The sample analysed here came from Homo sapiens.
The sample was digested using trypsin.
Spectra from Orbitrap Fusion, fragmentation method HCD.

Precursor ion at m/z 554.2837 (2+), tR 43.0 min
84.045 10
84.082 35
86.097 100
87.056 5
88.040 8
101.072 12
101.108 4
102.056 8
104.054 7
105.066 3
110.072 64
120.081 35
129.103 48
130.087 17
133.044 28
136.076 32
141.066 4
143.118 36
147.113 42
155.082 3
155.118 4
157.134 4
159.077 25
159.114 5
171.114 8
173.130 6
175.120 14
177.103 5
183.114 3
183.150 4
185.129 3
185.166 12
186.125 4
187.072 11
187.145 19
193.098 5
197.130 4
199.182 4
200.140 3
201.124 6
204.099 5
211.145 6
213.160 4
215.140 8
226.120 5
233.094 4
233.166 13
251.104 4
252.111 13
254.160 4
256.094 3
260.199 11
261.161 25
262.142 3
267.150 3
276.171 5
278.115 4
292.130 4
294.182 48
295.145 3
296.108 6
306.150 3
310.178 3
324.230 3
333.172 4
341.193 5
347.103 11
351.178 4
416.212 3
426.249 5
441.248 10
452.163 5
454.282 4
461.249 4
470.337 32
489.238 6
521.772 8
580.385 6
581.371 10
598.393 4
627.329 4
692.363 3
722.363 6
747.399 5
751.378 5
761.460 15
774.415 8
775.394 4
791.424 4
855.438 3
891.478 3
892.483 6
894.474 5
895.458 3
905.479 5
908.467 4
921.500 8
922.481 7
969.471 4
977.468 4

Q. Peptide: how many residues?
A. 9 residues long.

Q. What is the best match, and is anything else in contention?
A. DAC(cam)YQPIIK
How sure: near certain, 99%

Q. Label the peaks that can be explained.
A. Imm-Q-NH3 at 84.045 | Imm-K-NH3 at 84.082 | Imm-L/I at 86.097 | a1 at 88.040 | Imm-Q at 101.072 | Imm-K at 101.108 | y1-H2O at 129.103 | y1-NH3 at 130.087 | Imm-C(cam) at 133.044 | Imm-Y at 136.076 | y1 at 147.113 | a2 at 159.077 | b2 at 187.072 | y2 at 260.199 | int. PII at 324.230 | b3 at 347.103 | int. C(cam)YQ at 452.163 | y7^2+ at 461.249 | y4 at 470.337 | y5-NH3 at 581.371 | y5 at 598.393 | y6 at 761.460 | y7 at 921.500

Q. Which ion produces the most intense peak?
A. The peak at m/z 86.097 comes from Imm-L/I, that is, the immonium ion of leucine or isoleucine.